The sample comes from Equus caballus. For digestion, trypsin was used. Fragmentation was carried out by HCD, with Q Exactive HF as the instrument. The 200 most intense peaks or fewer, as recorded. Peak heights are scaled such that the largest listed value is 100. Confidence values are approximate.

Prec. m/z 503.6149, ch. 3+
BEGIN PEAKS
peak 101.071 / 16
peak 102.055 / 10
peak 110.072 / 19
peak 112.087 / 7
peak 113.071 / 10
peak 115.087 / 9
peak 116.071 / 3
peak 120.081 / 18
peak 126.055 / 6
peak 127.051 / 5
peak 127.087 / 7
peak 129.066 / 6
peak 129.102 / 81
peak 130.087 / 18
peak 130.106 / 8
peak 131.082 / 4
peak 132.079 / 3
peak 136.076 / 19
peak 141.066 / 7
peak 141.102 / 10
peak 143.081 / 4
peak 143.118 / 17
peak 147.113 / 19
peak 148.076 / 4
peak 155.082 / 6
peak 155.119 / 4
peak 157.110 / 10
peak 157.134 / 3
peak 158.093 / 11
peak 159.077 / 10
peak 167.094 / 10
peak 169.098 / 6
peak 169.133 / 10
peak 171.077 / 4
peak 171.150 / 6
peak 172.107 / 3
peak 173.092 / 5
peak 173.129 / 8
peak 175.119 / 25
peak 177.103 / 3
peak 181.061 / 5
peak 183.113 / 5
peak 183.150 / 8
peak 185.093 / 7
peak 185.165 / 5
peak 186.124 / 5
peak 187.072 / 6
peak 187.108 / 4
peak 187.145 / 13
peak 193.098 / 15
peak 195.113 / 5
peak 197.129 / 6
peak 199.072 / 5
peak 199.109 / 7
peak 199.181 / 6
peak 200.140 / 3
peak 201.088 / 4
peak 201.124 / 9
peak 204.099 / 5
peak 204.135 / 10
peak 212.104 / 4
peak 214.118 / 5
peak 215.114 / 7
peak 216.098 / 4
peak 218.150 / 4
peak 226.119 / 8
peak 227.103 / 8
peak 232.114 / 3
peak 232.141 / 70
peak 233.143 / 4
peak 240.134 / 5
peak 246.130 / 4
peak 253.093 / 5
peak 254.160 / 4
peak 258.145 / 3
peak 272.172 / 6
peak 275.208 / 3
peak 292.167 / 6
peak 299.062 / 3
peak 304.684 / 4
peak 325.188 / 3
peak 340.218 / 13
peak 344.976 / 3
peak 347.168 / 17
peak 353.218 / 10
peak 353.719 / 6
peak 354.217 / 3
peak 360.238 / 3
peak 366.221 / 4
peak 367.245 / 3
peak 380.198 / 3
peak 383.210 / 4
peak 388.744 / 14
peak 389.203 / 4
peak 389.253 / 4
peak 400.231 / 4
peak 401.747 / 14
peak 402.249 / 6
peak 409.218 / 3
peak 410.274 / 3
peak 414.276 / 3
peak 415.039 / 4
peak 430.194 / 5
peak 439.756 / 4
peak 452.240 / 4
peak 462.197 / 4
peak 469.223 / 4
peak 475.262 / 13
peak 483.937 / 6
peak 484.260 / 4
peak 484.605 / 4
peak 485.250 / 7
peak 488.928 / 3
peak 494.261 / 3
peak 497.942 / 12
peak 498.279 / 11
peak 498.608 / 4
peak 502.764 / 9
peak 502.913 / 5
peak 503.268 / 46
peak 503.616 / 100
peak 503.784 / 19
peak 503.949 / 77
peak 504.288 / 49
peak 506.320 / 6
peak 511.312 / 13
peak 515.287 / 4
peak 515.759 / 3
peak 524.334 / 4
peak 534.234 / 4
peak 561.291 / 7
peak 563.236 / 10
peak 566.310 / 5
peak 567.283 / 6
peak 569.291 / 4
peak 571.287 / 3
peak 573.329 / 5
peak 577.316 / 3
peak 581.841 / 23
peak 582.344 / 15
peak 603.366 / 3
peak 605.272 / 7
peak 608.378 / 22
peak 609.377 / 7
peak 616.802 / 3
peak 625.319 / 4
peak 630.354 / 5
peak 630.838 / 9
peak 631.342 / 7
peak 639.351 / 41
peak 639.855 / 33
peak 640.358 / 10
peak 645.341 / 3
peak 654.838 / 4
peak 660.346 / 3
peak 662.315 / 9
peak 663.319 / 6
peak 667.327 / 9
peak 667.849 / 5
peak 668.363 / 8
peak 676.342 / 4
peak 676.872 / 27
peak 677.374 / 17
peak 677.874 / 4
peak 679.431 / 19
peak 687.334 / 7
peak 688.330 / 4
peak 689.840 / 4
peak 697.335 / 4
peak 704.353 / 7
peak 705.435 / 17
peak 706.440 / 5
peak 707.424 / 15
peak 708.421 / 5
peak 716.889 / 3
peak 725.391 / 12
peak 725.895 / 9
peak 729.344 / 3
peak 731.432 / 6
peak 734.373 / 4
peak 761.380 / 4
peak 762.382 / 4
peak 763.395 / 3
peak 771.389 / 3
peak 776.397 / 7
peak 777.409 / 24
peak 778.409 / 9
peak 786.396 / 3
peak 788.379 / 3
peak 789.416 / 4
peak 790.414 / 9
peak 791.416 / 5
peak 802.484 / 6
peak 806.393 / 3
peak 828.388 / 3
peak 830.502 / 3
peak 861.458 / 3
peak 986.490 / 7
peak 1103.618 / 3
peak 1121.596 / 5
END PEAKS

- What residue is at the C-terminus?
  R (arginine).

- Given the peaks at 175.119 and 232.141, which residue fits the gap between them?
  Gap 57.022: glycine (G), residue mass 57.021.

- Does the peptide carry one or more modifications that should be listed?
  No, none.

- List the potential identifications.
  1. RPLRPQVVTDDGR | 99%

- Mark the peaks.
  - 175.119: y1
- 232.141: y2
- 347.168: y3
- 462.197: y4
- 563.236: y5
- 662.315: y6
- 761.380: y7
- 986.490: y9
- 676.872: y12++
- 254.160: b2
- 367.245: b3
- 524.334: b9++
- 581.841: b10++
- 639.351: b11++
- 157.110: y1-H2O
- 158.093: y1-NH3
- 215.114: y2-NH3
- 668.363: y12-NH3++
- 506.320: b4-NH3
- 603.366: b5-NH3
- 731.432: b6-NH3
- 366.221: b6-NH3++
- 830.502: b7-NH3
- 573.329: b10-NH3++
- 630.354: b11-H2O++
- 630.838: b11-NH3++
- 497.942: parent-NH3+++
- 503.616: parent+++
- 325.188: internal PQV
- 101.071: Q immonium
- 112.087: R-NH3 immonium
- 233.143: y2 iso1
- 498.279: parent-NH3+++ iso1
- 503.949: parent+++ iso1
- 504.288: parent+++ iso2
- 582.344: b10++ iso1
- 631.342: b11-NH3++ iso1
- 639.855: b11++ iso1
- 640.358: b11++ iso2
- 663.319: y6 iso1
- 677.374: y12++ iso1
- 677.874: y12++ iso2
- 762.382: y7 iso1
Likely co-fragmented peptide: RPEKPVPPPPPVAK [z=3] - y1 147.113, y2 218.150, y6 608.378, y7 705.435, b6 707.424, y8 802.484